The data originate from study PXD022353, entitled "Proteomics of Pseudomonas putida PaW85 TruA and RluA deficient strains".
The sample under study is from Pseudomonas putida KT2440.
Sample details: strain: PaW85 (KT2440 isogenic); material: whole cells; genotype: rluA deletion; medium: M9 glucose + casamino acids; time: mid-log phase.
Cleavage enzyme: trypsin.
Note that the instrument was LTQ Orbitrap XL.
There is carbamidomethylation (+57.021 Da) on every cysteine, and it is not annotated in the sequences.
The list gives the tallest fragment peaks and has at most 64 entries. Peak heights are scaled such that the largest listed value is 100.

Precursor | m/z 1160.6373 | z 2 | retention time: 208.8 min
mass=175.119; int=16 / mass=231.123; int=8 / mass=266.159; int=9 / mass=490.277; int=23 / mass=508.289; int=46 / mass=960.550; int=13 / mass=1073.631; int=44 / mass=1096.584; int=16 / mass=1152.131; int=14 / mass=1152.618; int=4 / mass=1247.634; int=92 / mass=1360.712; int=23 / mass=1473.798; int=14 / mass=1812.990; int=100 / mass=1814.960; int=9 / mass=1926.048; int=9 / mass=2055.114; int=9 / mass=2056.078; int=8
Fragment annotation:
mz,ion
175.119,y1 +R
1247.634,y12
1360.712,y13 +L
1473.798,y14 +L
1812.990,y17 +PLE
1926.048,y18 +L
2055.114,y19 +E
1096.584,y20²⁺ +H
266.159,b2 +KH
508.289,b4 +EL
960.550,b8
1073.631,b9 +L
490.277,b4-H2O
1152.131,precursor-NH3²⁺
Leading candidate: KHELPLELLPNGFSLSAAIDR (prob. 0.90)
PTMs: none; Calculated mass: 2319.2587 Da; Organism: Pseudomonas putida; Residues the ladder does not order: P5-E7, P10-D20